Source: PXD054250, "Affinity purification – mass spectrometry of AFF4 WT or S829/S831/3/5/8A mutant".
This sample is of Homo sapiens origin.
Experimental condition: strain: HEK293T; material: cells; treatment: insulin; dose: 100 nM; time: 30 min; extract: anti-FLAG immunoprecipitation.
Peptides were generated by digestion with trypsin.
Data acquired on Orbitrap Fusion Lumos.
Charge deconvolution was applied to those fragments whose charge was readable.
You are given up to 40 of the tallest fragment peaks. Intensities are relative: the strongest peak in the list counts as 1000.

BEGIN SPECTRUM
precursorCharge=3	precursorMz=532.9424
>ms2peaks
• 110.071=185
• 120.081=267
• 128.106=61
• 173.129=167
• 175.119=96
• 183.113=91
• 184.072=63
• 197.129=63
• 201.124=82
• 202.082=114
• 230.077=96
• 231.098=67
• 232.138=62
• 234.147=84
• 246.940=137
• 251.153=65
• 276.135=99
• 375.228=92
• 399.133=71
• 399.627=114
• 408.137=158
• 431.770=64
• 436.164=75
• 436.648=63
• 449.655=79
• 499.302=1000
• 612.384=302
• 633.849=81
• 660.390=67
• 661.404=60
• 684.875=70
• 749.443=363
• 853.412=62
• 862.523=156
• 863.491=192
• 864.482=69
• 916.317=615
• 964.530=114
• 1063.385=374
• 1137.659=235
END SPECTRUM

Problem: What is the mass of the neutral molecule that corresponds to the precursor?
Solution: The m/z less the proton mass (1.00728), all multiplied by 3, is 1595.805 Da.

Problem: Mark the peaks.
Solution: 110.071 -> H immonium, 120.081 -> F immonium, 175.119 -> y1, 197.129 -> internal PV, 202.082 -> a2, 230.077 -> b2, 231.098 -> internal TE, 251.153 -> internal LH, 276.135 -> internal FQ, 375.228 -> y6^2, 431.770 -> y7^2, 499.302 -> y4, 612.384 -> y5, 633.849 -> y10^2, 749.443 -> y6, 862.523 -> y7, 1137.659 -> y9

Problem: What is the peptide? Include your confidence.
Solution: NDTEFQLHIPVQR
Estimated probability: 0.99

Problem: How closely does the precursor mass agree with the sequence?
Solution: The expected m/z is 532.9425, making the error -0.1 ppm.

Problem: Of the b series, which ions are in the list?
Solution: b2.

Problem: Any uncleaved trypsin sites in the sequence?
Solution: No, none.

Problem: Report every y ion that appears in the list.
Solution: y1, y4, y5, y6, y7, y9 and y10.